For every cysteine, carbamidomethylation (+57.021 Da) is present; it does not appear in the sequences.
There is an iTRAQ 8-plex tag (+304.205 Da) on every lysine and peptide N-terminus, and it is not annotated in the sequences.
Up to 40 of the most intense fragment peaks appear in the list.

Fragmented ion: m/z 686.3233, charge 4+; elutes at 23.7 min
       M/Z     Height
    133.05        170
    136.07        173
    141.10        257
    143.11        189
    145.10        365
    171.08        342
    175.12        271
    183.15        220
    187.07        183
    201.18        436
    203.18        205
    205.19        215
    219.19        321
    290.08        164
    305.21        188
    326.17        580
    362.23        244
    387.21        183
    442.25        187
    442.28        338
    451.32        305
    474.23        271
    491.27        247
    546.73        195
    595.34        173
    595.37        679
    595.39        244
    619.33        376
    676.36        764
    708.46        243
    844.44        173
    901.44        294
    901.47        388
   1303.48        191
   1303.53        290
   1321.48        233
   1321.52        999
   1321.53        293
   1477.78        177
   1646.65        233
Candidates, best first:
1) HTGCCGDNDPIDVCEIGSK 0.90
PTMs: only the fixed ones
Calculated monoisotopic mass: 2741.2669 Da
Precursor error: -1.0 ppm
Bond coverage: 6 of 18
Species: Felis catus
Precursor neutral mass: 2741.264 Da
Residues the ladder does not order: T2-D7, N8-D9, P10-E15, G17-S18
Fragment matches: 1321.52 -> b9, 595.37 -> y3, 326.17 -> int DPI, 442.28 -> b1, 451.32 -> y1, 1303.53 -> b9-H2O, 708.46 -> y4, 546.73 -> b7(2+), 305.21 -> tag ion, 133.05 -> imm. C(cam)

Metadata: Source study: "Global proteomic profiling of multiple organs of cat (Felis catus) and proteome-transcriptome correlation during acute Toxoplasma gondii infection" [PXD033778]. Taxonomy: Felis catus. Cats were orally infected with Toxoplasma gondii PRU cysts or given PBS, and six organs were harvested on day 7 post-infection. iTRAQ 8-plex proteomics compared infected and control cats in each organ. The peptides come from proteins digested with trypsin. Instrument: TripleTOF 5600.